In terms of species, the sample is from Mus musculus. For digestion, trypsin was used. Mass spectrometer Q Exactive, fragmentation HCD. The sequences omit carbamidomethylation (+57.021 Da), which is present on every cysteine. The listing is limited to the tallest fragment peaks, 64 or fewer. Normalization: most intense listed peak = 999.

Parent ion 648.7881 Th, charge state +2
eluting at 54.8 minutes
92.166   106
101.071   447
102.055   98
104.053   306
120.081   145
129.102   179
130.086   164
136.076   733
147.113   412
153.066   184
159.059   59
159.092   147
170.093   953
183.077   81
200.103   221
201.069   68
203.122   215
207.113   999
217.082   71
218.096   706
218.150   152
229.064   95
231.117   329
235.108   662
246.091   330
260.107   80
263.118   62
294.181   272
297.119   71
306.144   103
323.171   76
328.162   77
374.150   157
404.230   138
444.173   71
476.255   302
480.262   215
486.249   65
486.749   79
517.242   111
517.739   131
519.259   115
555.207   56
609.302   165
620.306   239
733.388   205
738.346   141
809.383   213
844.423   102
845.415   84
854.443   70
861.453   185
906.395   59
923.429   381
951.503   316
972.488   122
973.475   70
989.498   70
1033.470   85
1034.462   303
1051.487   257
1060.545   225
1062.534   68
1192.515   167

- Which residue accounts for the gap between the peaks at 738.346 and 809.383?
  A difference of 71.037 is observed; it matches alanine (A), residue mass 71.037.

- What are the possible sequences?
  NMQNAEEWFK (high)

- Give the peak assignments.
  - immonium Q, 101.071
- immonium E, 102.055
- immonium M, 104.053
- immonium F, 120.081
- y1-18, 129.102
- y1-17, 130.086
- y1, 147.113
- immonium W, 159.092
- a2, 218.096
- b2-17, 229.064
- b2, 246.091
- y2, 294.181
- b3, 374.150
- internal NAEE, 444.173
- y3, 480.262
- y8-18^2, 517.242
- y8-18^2 M+1, 517.739
- y4, 609.302
- y5, 738.346
- y6, 809.383
- y7-17, 906.395
- y7, 923.429
- y8-18, 1033.470
- y8-17, 1034.462
- y8, 1051.487
Likely co-fragmented peptide: AYAQQLTDWAK, charge 2, m/z 647.83; its peaks: y2 218.150, b2 235.108, b3 306.144, y3 404.230, y4 519.259, y5 620.306, y6 733.388, y9 1060.545